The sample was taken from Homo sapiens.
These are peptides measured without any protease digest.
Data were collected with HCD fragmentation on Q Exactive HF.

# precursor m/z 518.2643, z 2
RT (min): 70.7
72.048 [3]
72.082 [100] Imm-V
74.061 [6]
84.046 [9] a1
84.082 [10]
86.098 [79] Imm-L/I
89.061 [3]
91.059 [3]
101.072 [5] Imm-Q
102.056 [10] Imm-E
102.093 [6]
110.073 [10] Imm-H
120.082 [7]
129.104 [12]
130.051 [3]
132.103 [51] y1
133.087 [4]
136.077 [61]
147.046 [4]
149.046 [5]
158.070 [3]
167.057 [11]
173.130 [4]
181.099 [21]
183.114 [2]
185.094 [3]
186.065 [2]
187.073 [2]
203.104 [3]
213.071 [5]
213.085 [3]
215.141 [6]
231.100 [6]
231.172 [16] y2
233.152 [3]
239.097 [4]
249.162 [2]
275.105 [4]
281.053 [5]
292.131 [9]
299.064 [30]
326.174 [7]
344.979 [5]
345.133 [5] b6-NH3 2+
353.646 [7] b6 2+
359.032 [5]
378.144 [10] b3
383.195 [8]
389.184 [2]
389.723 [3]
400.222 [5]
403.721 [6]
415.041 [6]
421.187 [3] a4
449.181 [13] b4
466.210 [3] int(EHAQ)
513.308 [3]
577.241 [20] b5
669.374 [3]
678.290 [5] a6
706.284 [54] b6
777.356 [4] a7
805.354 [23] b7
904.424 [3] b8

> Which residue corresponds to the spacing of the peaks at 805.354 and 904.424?
The peaks are 99.070 apart, matching valine (V) with residue mass 99.068.

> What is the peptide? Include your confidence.
[Gln->pyro-Glu]-QEHAQEVVL (high)

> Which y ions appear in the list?
y1 and y2.